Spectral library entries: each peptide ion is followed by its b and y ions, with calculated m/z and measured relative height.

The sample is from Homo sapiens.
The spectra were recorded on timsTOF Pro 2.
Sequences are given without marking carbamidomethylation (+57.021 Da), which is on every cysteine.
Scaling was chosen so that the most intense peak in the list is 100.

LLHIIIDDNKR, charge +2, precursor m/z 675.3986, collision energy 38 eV
303.21, 35 (y2); 364.23, 100 (b3); 417.26, 27 (y3); 477.32, 31 (b4); 532.28, 48 (y4); 590.40, 19 (b5); 647.31, 23 (y5); 703.49, 33 (b6)
760.39, 43 (y6); 873.48, 45 (y7); 986.56, 46 (y8); 1123.62, 19 (y9)

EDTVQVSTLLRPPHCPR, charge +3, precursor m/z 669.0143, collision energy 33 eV
245.08, 18 (b2); 346.12, 22 (b3); 382.19, 24 (y6²⁺); 432.20, 14 (y3); 445.19, 24 (b4); 460.24, 2 (y7²⁺); 516.78, 18 (y8²⁺); 569.26, 14 (y4)
573.25, 10 (b5); 573.32, 75 (y9²⁺); 621.84, 26 (b11²⁺); 623.85, 20 (y10²⁺); 667.36, 100 (y11²⁺); 672.32, 29 (b6); 716.90, 31 (y12²⁺); 718.89, 21 (b13²⁺)
763.37, 10 (y6); 780.92, 70 (y13²⁺); 830.46, 24 (y14²⁺); 860.40, 22 (b8); 880.98, 18 (y15²⁺); 938.50, 11 (y16²⁺)

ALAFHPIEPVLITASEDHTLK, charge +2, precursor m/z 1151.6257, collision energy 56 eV
498.30, 100 (y4); 540.29, 87 (b5); 637.35, 83 (b6); 750.43, 83 (b7); 879.47, 82 (b8); 900.44, 53 (y8); 1001.49, 64 (y9); 1075.59, 75 (b10)
1423.78, 46 (y13)

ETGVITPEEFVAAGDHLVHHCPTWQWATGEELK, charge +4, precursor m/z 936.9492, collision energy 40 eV
288.12, 61 (b3); 288.16, 89 (y5²⁺); 387.19, 89 (b4); 389.24, 58 (y3); 500.27, 48 (b5); 518.28, 83 (y4); 575.30, 75 (y5); 601.32, 36 (b6)
676.35, 44 (y6); 747.39, 55 (y7); 803.37, 37 (y13²⁺); 827.39, 79 (b16²⁺); 933.47, 33 (y8); 1115.04, 74 (y18²⁺); 1172.55, 61 (y19²⁺); 1201.06, 36 (y20²⁺)
1202.59, 33 (b11); 1236.58, 100 (y21²⁺); 1247.61, 22 (y10); 1249.59, 61 (b23²⁺); 1272.10, 73 (y22²⁺); 1273.63, 52 (b12); 1321.63, 52 (y23²⁺); 1395.17, 53 (y24²⁺)
1445.71, 42 (y12)

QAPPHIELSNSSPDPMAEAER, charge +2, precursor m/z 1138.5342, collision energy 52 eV
375.20, 100 (y3); 803.37, 75 (y7); 1015.45, 75 (y9); 1102.48, 43 (y10); 1261.62, 47 (b12)